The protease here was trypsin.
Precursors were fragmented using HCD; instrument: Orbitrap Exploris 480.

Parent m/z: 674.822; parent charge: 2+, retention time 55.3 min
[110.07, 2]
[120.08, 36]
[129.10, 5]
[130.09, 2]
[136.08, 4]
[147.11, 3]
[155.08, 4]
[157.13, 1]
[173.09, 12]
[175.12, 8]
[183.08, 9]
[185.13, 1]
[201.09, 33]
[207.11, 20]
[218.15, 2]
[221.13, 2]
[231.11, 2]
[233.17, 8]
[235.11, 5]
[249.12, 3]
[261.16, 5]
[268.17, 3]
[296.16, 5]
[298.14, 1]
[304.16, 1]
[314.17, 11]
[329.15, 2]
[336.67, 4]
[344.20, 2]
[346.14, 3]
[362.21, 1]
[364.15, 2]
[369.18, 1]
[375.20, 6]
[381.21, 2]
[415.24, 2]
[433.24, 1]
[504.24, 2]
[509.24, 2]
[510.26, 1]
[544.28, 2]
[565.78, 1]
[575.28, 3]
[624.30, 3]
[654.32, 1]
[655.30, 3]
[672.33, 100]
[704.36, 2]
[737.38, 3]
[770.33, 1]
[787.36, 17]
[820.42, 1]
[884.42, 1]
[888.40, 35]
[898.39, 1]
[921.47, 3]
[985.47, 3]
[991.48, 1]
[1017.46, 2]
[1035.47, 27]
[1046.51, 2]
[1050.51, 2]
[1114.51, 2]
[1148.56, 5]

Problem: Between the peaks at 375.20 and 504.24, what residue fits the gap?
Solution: Spacing 129.04 -> glutamate (E), residue mass 129.04.

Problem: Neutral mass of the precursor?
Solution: 1347.629 Da, where the mass equals 2 times (m/z − 1.00728).

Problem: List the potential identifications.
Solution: EALFTDPAEAER
Est. probability: 99%
Other contenders: n/a

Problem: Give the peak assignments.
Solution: 120.08 is imm. F; 157.13 is internal-AL-CO; 173.09 is a2; 175.12 is y1; 183.08 is b2-H2O; 185.13 is internal-AL; 201.09 is b2; 221.13 is internal-FT-CO; 231.11 is internal-FT-H2O; 233.17 is internal-LF-CO; 249.12 is internal-FT; 261.16 is internal-LF; 296.16 is b3-H2O; 298.14 is internal-PAE; 304.16 is y2; 314.17 is b3; 336.67 is y6 2+; 344.20 is internal-LFT-H2O; 346.14 is internal-FTD-H2O; 362.21 is internal-LFT; 364.15 is internal-FTD; 369.18 is internal-PAEA; 375.20 is y3; 433.24 is internal-ALFT; 504.24 is y4; 509.24 is y9-H2O 2+; 544.28 is b5-H2O; 565.78 is y10-H2O 2+; 575.28 is y5; 654.32 is y6-H2O; 655.30 is y6-NH3; 672.33 is y6; 770.33 is y7-NH3; 787.36 is y7; 888.40 is y8; 1017.46 is y9-H2O; 1035.47 is y9; 1148.56 is y10

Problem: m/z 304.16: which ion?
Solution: The ion y2 gives the peak at m/z 304.16; it corresponds to the last 2 residues (ER), charge 1+.

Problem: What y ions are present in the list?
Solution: y1, y2, y3, y4, y5, y6, y7, y8, y9 and y10.

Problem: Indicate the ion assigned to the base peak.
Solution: The ion observed at m/z 672.33 is y6. It represents the last 6 residues (PAEAER), charge 1+.

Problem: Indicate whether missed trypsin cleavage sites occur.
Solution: There are none.